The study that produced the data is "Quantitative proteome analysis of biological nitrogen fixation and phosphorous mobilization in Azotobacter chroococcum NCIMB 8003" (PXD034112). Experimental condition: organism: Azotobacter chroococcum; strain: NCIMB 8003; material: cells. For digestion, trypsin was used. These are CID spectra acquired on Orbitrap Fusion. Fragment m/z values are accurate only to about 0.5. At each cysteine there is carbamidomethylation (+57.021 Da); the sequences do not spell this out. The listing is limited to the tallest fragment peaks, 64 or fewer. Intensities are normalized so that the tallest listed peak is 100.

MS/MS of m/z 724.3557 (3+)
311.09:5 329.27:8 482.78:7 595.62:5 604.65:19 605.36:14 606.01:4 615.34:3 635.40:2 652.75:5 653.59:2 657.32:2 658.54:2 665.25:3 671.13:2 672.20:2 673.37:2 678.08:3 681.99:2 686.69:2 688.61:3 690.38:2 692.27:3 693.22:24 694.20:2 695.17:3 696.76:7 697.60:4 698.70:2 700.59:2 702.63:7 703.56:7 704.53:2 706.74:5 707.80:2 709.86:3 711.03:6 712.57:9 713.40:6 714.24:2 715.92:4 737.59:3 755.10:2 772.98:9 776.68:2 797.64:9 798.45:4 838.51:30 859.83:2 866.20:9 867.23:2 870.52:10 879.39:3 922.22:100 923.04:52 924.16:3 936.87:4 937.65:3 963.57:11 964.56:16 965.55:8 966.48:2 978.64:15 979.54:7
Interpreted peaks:
ion	m/z
b3	329.27
b11^2 or y10^2	604.65
y16^2	922.22
b9	963.57
y8	964.56
y8 iso1	965.55
y17^2	978.64
Top candidate: NTIPVTHEAPM[Oxidation]PGDLFMER (highly likely)
Mods: oxidation on M11; Monoisotopic mass: 2170.0187 Da; Precursor error: +12.2 ppm; Intensity explained: 35%; Bond coverage: 4 of 18; Precursor neutral mass: 2170.045 Da; Stretches of unproven order: N1-T2, P4-A9, P10-M11, P12-R19